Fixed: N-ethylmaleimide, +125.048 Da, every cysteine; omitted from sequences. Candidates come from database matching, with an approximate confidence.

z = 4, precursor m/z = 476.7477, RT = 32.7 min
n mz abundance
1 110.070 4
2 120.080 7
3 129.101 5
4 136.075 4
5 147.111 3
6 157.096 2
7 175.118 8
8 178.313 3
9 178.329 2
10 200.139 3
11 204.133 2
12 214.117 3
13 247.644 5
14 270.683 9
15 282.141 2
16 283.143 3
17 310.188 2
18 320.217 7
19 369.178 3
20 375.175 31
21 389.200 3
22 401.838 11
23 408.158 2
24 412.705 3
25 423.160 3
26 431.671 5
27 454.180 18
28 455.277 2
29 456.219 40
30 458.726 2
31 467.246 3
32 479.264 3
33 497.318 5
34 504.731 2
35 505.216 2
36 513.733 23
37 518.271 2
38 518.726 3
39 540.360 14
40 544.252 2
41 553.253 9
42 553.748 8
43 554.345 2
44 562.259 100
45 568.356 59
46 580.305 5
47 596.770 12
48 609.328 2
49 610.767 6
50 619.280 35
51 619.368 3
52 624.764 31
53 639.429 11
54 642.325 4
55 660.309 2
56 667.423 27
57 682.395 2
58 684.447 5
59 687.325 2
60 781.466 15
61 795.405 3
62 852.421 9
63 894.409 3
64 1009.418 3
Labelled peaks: 175.118 [y1 +R] | 247.644 [y3++ +YR] | 412.705 [y6++ +SNE] | 456.219 [y7++ +S] | 513.733 [y8++ +D] | 562.259 [y9++ +P] | 375.175 [y9+++] | 619.280 [y10++ +N] | 497.318 [b5] | 568.356 [b6 +A] | 667.423 [b7 +V] | 781.466 [b8 +N] | 894.409 [y7-NH3] | 504.731 [y8-H2O++] | 505.216 [y8-NH3++] | 553.253 [y9-H2O++] | 553.748 [y9-NH3++] | 610.767 [y10-NH3++] | 310.188 [b3-NH3] | 540.360 [a6] | 639.429 [a7] | 214.117 [internal VN] | 136.075 [Y immonium]
Leading candidate: LRGIGAVNPDSSNEYRR
How sure: secure
Next best: none in contention
Modifications: none | Precursor mass error: -2.3 ppm | Cleavages seen: 9 of 16 | Source protein: tRNA (guanine(37)-N1)-methyltransferase (FGENESH: predicted gene_9.475, A0A0K3CK22) | Organism: Rhodotorula toruloides | Precursor neutral mass: 1902.962 Da

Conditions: Species listed for the study: Yarrowia lipolytica and Rhodotorula toruloides. Sample details: strain: IFO0880; material: cells; method: label-free data-dependent acquisition, Orbitrap Fusion Lumos. Proteolytic enzyme: trypsin. Precursor fragmentation: HCD.